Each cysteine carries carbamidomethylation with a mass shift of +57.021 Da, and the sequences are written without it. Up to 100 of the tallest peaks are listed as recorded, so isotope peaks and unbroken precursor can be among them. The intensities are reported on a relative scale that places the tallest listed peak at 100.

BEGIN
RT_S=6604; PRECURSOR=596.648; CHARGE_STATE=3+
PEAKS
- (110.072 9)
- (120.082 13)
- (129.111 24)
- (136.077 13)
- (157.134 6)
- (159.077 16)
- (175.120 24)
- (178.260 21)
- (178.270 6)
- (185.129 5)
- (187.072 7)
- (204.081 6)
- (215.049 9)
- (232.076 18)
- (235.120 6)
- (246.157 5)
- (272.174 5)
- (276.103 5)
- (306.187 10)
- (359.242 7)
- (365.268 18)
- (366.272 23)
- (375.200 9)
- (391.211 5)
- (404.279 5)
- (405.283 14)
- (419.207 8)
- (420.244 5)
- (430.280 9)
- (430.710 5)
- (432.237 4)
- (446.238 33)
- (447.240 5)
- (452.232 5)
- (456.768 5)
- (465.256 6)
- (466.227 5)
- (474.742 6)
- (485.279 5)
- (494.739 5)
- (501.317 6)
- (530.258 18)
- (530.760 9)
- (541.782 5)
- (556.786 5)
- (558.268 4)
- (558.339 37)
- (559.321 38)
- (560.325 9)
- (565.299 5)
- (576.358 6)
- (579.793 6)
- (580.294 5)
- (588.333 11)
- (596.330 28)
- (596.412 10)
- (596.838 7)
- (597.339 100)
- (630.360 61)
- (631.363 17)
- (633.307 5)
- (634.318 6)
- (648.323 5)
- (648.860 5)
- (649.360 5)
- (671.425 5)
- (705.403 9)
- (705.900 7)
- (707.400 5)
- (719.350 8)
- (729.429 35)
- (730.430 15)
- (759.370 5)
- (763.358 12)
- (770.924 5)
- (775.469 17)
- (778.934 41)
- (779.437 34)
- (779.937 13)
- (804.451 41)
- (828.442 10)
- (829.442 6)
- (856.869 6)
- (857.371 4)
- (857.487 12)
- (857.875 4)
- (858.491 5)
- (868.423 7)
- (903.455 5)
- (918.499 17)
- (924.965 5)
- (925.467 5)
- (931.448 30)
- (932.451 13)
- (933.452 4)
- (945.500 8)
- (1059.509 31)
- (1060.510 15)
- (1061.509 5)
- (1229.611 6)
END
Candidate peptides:
* ACFLRDPAQVAIAAER - 99%
Modified residues: only the fixed ones; Chemical formula: C77H126N24O23S; Calculated mass: 1786.9148 Da; Intensity explained: 48%; Source protein: Aminotransferase (aspB1, Q2KCQ0); Position in protein: 365-380; Order not fixed by the main ion series: A1-C2, R5-D6, A14-E15
Assigned peaks: 120.082: F immonium, 157.134: internal AI-CO, 175.120: y1, 185.129: internal AI, 204.081: a2, 232.076: b2, 375.200: y3, 420.244: y8-H2O^2+, 430.710: b7^2+, 446.238: y4, 447.240: y4 isotope, 466.227: b8^2+, 530.258: b9^2+, 530.760: b9^2+ isotope, 559.321: y5, 560.325: y5 isotope, 579.793: b10^2+, 580.294: b10^2+ isotope, 630.360: y6, 631.363: y6 isotope, 648.860: y12^2+, 649.360: y12^2+ isotope, 705.403: y13^2+, 705.900: y13^2+ isotope, 729.429: y7, 730.430: y7 isotope, 763.358: b6, 778.934: y14^2+, 779.437: y14^2+ isotope, 779.937: y14^2+ 2nd isotope, 857.487: y8, 858.491: y8 isotope, 903.455: a8, 931.448: b8, 932.451: b8 isotope, 933.452: b8 2nd isotope, 1059.509: b9, 1060.510: b9 isotope, 1061.509: b9 2nd isotope, 1229.611: b11

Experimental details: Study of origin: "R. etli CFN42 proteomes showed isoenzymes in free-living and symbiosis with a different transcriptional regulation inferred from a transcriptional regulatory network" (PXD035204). Sampled organism(s): Rhizobium etli CFN 42. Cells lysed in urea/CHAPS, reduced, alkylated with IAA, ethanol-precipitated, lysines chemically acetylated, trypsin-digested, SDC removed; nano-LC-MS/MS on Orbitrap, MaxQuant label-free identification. Conditions of this sample: strain: CFN42; material: bacteroids from root nodules; setting: symbiosis with Phaseolus vulgaris; time: 18 days post-inoculation. Proteins were proteolysed with trypsin. MS2 spectra: HCD, acquired on LTQ.